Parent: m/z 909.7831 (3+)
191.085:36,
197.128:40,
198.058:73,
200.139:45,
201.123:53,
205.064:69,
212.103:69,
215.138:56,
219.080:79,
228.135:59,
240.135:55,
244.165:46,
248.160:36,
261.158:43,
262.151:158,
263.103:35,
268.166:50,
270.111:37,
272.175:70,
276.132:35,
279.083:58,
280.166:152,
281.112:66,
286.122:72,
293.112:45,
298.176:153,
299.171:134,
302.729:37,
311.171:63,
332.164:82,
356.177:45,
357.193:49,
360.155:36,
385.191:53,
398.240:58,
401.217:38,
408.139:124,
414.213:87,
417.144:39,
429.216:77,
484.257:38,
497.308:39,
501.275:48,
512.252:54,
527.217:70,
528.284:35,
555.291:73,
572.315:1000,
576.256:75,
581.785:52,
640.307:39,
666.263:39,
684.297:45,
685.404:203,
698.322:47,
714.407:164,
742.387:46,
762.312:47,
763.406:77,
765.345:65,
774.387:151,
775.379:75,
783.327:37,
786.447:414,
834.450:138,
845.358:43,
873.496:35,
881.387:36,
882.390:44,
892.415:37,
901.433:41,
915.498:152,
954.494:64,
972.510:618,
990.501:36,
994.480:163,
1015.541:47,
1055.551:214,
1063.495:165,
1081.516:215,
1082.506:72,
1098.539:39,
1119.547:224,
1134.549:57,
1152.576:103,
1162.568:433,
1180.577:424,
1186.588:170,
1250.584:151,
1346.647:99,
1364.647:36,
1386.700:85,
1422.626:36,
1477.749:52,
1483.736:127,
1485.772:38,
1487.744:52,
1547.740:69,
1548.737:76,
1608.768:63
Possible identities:
* GLQVVEHAC(+57.02)SVPSLMM(+15.99)GETLPNVSR	99%
Chemical formula: C114H191N33O38S3
Calculated monoisotopic mass: 2726.3190 Da
Precursor error: +3.1 ppm
Bonds covered: 17 of 24
Species: Caenorhabditis elegans
Neutral mass: 2726.327 Da
Residues the ladder does not order: G1-Q3, E6-H7, P12-S13, P21-V23, S24-R25
Ions assigned: 262.151 y2 | 572.315 y5 | 685.404 y6 | 786.447 y7 | 915.498 y8 | 972.510 y9 | 1119.547 y10 | 1250.584 y11 | 1547.740 y14 | 774.387 y14^2 | 299.171 b3 | 398.240 b4 | 497.308 b5 | 763.406 b7 | 834.450 b8 | 994.480 b9 | 1081.516 b10 | 1180.577 b11 | 1364.647 b13 | 1477.749 b14 | 1608.768 b15 | 555.291 y5-17 | 954.494 y9-18 | 1055.551 y10-64 | 1186.588 y11-64 | 1386.700 y13-64 | 742.387 y14-64^2 | 1063.495 b10-18 | 1162.568 b11-18 | 581.785 b11-18^2 | 1346.647 b13-18 | 197.128 internal-VP | 200.139 internal-QV-28 | 201.123 internal-SL | 205.064 internal-M(+15.99)G | 212.103 internal-PN | 215.138 internal-TL | 228.135 internal-QV | 279.083 internal-MM(+15.99) | 280.166 internal-PSL-18 | 298.176 internal-PSL | 311.171 internal-PNV | 332.164 internal-SLM | 429.216 internal-PSLM | 576.256 internal-PSLMM(+15.99) | 1548.737 y14 iso1

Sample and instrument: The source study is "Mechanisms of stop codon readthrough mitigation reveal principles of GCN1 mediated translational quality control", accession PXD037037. Species in the dataset: Caenorhabditis elegans and Homo sapiens. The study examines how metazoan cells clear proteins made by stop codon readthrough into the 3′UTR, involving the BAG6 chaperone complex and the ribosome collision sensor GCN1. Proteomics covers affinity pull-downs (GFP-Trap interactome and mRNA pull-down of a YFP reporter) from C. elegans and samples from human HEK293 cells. The digesting enzyme was trypsin. MS/MS on Q Exactive HF, fragmentation by HCD.